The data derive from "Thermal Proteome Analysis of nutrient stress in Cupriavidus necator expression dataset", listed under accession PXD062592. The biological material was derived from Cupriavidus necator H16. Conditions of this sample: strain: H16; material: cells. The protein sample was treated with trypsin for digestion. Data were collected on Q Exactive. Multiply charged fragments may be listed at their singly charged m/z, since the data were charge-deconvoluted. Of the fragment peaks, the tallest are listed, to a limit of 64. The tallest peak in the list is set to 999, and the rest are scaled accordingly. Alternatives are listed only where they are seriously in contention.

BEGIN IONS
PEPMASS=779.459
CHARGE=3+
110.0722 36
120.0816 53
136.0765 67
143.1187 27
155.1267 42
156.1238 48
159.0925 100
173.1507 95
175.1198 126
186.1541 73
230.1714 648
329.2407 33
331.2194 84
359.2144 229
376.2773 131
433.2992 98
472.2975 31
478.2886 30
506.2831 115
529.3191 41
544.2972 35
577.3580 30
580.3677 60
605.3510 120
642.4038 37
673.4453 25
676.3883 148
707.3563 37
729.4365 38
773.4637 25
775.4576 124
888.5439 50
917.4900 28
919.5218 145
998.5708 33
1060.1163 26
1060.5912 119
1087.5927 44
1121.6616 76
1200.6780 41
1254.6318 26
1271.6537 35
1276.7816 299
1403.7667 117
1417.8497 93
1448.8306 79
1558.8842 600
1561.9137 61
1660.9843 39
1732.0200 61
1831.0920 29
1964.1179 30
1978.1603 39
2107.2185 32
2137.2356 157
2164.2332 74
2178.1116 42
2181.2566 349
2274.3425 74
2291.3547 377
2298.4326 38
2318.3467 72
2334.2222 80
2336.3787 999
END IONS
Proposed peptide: (tmt)-EFVAVLGDK(tmt)PNQFGK(tmt)
Est. probability: 0.99
Formula: C100[13C]12H177N22[15N]3O28
Theoretical neutral mass: 2335.3509 Da
Share of listed intensity explained: 55%
Backbone bonds with an ion: 11 of 14
Protein match: Malate synthase (aceB, Q0K9K7)
Location: 376-390
Measured neutral mass: 2335.355 Da
Marked peaks: 120.0816 F immonium, 230.1714 intact tag, 331.2194 a1, 359.2144 b1, 376.2773 y1, 433.2992 y2, 478.2886 a2, 506.2831 b2, 577.3580 a3, 580.3677 y3, 605.3510 b3, 676.3883 b4, 773.4637 prec-H2O^3+, 775.4576 b5, 888.5439 b6, 919.5218 y6, 1060.5912 b8, 1276.7816 y7, 1417.8497 b9, 1448.8306 y9, 1561.9137 y10, 1660.9843 y11, 1732.0200 y12, 1831.0920 y13, 1978.1603 y14, 2336.3787 prec